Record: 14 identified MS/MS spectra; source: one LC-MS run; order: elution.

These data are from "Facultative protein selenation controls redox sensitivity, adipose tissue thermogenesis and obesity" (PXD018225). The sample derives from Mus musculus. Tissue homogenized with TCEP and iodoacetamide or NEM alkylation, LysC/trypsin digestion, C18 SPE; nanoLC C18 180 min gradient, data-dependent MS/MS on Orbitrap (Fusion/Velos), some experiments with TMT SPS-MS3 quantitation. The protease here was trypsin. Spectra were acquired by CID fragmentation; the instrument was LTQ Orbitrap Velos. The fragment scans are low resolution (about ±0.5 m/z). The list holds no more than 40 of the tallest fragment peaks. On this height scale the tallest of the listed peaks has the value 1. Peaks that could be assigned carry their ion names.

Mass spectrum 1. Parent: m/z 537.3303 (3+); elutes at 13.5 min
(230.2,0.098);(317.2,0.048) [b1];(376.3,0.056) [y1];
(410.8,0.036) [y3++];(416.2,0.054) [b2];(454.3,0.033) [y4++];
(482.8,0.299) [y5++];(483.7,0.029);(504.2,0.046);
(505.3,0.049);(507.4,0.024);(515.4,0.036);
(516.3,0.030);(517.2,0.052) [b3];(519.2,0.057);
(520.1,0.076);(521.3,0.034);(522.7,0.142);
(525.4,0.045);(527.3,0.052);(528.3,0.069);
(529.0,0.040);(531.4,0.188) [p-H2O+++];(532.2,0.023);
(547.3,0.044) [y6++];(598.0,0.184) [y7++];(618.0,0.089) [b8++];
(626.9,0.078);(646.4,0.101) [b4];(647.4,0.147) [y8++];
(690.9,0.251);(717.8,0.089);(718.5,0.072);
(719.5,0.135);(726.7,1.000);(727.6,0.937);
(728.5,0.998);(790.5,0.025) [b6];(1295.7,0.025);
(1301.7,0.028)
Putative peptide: [TMT6plex]-SVTEGSSK[TMT6plex]K[TMT6plex] (99%)
Calculated mass: 1608.9655 Da

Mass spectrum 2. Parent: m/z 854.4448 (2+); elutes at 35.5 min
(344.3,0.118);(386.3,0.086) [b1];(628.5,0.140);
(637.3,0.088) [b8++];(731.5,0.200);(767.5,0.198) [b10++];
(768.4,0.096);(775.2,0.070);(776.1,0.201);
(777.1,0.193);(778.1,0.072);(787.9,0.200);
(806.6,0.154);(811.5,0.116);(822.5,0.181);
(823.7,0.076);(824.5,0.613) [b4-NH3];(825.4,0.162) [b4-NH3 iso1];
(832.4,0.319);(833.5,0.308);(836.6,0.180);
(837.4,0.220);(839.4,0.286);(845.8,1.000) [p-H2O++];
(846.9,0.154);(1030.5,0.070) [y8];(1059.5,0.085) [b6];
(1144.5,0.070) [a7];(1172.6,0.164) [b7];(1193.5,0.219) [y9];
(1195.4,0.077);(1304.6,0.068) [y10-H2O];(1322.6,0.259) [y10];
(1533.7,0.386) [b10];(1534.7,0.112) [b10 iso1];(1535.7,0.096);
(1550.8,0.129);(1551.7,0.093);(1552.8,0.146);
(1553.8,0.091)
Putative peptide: [TMT6plex]-REYYFAITMER (99%)
Calculated mass: 1706.8653 Da

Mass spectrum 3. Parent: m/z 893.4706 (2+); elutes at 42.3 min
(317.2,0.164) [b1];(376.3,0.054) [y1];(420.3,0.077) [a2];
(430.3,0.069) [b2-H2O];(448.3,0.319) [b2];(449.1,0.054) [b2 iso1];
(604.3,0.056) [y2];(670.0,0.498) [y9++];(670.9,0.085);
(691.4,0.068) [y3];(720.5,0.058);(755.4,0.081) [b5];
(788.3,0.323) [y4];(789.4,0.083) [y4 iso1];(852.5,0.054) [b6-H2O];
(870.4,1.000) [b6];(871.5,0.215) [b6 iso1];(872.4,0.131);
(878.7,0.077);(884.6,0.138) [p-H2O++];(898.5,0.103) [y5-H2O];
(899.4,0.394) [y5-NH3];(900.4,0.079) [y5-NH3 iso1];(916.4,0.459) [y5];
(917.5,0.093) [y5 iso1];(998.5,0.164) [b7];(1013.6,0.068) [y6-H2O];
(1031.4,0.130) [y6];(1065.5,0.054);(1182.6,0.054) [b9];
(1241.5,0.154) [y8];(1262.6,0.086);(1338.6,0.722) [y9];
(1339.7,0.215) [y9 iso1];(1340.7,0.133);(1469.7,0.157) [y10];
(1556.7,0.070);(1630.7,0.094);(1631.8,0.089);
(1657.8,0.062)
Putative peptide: [TMT6plex]-SMPPLDQPSC[Nethylmaleimide]K[TMT6plex] (99%)
Calculated mass: 1784.9207 Da

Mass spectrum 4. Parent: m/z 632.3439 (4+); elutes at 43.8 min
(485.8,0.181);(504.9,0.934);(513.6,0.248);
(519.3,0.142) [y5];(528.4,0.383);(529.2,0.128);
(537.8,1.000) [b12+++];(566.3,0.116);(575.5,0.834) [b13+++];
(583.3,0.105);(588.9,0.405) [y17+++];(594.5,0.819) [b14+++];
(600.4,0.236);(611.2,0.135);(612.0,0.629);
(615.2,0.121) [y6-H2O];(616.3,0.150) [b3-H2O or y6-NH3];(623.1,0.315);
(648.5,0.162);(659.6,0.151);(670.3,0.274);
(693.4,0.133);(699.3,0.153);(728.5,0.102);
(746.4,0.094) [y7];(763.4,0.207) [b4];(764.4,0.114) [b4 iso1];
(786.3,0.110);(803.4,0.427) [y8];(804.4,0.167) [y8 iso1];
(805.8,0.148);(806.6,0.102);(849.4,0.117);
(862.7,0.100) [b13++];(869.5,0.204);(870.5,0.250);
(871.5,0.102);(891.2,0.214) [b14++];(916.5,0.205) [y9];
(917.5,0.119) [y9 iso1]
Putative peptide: [TMT6plex]-QFEEPRPGFHGVLGINSVTGR (90%)
Calculated mass: 2525.3342 Da

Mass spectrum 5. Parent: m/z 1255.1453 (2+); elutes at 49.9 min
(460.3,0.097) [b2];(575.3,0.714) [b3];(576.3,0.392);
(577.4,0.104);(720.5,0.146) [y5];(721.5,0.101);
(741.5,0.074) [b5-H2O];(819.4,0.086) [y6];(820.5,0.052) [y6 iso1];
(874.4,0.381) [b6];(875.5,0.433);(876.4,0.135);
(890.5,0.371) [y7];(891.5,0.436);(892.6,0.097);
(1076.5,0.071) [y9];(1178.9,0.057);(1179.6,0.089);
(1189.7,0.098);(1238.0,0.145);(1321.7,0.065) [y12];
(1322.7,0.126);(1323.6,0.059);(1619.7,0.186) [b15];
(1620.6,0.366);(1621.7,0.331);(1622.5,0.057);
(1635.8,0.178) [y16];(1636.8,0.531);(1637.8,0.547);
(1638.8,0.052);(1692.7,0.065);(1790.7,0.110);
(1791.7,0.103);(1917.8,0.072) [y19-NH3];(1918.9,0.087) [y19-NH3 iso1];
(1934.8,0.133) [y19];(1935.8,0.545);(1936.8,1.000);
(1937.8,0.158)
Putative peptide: [TMT6plex]-TEDPSDSGGLGSTADAVGSSLK[TMT6plex] (90%)
Calculated mass: 2508.2597 Da

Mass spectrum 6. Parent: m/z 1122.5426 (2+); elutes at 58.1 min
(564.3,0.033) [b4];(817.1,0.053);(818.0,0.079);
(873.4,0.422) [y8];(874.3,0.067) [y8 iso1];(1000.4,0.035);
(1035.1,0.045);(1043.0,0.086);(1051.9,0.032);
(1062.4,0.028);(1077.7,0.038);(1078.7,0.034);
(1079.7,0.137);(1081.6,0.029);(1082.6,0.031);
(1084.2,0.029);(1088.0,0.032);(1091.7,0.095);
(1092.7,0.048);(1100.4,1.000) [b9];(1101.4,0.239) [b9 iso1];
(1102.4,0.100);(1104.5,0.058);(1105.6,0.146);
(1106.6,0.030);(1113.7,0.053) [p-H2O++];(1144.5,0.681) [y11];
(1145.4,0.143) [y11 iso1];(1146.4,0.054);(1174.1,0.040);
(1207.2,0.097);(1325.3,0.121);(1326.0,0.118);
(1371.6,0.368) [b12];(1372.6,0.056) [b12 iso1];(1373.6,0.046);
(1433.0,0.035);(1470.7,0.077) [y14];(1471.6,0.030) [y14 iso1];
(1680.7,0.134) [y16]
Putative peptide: [Acetyl]-TTYRPLPNDGVDLAASC[Nethylmaleimide]GAR (90%)
Calculated mass: 2243.0641 Da

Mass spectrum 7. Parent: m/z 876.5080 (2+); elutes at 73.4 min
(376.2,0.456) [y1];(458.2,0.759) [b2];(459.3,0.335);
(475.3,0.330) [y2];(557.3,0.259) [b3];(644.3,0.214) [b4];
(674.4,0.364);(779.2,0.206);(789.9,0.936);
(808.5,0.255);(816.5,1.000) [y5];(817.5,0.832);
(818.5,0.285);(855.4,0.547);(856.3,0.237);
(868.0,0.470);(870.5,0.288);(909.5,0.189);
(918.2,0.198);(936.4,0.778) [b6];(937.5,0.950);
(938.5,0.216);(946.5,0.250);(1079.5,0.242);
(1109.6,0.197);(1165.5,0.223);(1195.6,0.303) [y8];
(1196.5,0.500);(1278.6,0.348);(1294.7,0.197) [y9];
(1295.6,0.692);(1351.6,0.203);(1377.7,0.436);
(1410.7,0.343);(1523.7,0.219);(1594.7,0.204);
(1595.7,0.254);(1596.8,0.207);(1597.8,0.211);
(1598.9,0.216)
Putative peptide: [TMT6plex]-LDVSYEPMIVK[TMT6plex] (99%)
Calculated mass: 1750.9945 Da

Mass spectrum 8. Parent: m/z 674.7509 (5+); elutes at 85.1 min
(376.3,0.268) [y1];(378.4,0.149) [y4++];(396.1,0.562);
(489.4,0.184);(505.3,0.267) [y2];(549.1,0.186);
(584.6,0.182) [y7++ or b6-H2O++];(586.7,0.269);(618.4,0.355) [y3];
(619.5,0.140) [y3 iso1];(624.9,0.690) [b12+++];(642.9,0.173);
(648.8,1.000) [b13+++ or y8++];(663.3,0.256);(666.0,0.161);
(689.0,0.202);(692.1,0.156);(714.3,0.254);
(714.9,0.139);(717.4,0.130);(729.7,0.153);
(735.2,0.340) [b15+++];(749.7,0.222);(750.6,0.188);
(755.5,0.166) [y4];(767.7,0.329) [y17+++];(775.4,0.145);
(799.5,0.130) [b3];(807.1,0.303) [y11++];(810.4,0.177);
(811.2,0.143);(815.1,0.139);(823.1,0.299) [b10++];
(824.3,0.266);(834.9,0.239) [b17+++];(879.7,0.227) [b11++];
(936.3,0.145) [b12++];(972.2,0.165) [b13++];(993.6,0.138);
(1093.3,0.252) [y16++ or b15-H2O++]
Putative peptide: [TMT6plex]-K[TMT6plex]PDRDDWESGLNAMEC[Nethylmaleimide]ALHLEK[TMT6plex] (99%)
Calculated mass: 3368.7102 Da

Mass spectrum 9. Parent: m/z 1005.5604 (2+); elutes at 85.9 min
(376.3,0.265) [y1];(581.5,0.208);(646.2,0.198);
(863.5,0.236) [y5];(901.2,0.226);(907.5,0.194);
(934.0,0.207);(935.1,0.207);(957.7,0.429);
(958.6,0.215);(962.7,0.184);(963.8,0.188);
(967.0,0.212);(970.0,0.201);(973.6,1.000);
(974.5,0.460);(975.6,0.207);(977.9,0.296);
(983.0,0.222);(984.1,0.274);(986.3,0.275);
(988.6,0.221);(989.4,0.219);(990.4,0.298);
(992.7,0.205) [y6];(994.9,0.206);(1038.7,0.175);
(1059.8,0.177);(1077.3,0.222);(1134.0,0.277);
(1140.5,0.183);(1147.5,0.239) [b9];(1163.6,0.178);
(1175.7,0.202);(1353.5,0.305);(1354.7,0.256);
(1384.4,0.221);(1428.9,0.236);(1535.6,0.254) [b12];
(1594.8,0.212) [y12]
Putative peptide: [TMT6plex]-ADGGNLNFEFQIVK[TMT6plex] (90%)
Calculated mass: 2009.0988 Da

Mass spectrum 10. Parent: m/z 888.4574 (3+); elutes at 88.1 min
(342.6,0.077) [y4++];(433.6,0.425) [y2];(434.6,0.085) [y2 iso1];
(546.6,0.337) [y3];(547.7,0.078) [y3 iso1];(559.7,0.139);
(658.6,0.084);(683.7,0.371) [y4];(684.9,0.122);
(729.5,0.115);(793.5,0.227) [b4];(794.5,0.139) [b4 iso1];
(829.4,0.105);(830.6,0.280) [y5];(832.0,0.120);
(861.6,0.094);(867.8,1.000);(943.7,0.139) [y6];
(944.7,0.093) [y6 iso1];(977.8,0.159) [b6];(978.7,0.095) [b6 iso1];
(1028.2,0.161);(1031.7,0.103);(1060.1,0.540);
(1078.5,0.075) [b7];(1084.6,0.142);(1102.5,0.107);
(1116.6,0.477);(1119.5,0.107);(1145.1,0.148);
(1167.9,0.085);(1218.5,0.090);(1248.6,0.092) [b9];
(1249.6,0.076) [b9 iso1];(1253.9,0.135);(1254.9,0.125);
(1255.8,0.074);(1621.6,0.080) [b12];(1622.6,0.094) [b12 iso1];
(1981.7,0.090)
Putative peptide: [TMT6plex]-SM[Oxidation]TC[Nethylmaleimide]PSTGLEEDVLFHIGK[TMT6plex] (99%)
Calculated mass: 2662.3388 Da

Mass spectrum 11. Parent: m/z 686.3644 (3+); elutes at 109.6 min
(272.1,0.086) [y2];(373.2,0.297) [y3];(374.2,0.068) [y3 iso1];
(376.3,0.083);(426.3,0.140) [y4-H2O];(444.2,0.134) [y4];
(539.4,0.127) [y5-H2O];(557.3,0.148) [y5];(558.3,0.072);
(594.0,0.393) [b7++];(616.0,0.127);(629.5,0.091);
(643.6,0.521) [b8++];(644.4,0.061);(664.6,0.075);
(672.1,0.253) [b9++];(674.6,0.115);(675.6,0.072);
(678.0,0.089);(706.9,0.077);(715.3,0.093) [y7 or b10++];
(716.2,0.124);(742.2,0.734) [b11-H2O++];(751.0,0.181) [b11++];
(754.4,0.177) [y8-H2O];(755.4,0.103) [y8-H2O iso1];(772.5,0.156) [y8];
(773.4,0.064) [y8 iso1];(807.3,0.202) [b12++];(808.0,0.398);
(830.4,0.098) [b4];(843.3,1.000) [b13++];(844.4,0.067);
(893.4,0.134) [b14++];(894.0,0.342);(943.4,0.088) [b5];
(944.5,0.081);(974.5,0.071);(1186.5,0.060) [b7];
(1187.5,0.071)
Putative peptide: [TMT6plex]-IQC[Nethylmaleimide]MLQDVGSALATPR (99%)
Calculated mass: 2056.0648 Da

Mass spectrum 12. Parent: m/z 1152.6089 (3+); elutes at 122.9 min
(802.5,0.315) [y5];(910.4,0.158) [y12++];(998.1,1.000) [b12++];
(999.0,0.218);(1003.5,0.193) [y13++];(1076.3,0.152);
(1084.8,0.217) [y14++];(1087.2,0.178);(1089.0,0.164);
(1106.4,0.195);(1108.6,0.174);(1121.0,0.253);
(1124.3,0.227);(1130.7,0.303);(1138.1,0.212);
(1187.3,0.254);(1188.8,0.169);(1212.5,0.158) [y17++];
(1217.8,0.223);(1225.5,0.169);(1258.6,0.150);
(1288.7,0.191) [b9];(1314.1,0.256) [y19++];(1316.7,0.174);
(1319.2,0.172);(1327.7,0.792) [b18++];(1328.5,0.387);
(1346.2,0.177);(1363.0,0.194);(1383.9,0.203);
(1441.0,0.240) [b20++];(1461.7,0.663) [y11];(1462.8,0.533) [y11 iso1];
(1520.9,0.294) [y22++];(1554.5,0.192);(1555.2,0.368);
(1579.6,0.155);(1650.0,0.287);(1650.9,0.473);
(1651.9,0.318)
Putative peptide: [TMT6plex]-WGC[Nethylmaleimide]ETTGQAYWK[TMT6plex]PSSSWDLISLK[TMT6plex] (99%)
Calculated mass: 3454.7840 Da

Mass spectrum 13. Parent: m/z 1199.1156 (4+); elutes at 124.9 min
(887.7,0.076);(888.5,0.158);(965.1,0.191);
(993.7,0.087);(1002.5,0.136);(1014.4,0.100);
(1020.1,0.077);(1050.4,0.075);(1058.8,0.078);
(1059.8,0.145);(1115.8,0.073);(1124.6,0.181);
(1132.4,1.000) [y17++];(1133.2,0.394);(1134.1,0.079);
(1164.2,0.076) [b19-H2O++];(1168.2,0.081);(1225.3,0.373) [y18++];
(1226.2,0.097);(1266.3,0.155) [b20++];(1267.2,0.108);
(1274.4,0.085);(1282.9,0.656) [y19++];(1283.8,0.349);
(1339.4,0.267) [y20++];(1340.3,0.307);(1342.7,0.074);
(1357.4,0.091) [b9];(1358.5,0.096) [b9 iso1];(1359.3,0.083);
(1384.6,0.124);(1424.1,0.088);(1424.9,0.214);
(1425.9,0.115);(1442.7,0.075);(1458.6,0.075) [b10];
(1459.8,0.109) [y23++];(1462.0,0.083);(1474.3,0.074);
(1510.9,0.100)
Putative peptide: [TMT6plex]-QAIDDDC[Nethylmaleimide]NQTGQMTAGLLDWPQGTFASQVTLEGDK[TMT6plex]VK[TMT6plex] (90%)
Calculated mass: 4792.3933 Da

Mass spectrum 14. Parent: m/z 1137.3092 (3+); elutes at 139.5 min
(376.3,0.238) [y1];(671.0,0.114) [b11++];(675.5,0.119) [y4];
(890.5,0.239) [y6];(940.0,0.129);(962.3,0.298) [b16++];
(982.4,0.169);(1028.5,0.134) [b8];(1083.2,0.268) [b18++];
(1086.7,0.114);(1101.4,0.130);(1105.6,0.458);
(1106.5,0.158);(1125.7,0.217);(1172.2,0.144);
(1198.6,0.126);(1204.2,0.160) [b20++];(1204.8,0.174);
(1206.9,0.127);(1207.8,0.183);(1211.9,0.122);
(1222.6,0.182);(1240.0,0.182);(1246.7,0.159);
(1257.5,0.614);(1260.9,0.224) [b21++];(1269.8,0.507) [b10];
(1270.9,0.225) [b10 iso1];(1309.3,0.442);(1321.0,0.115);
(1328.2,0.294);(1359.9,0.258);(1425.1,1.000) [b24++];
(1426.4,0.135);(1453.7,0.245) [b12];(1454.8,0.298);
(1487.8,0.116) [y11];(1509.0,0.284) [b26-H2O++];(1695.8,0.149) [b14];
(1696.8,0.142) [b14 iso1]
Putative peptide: [TMT6plex]-SIPDTVGELQAIELNLNQNQISQLSVK[TMT6plex] (90%)
Calculated mass: 3408.8870 Da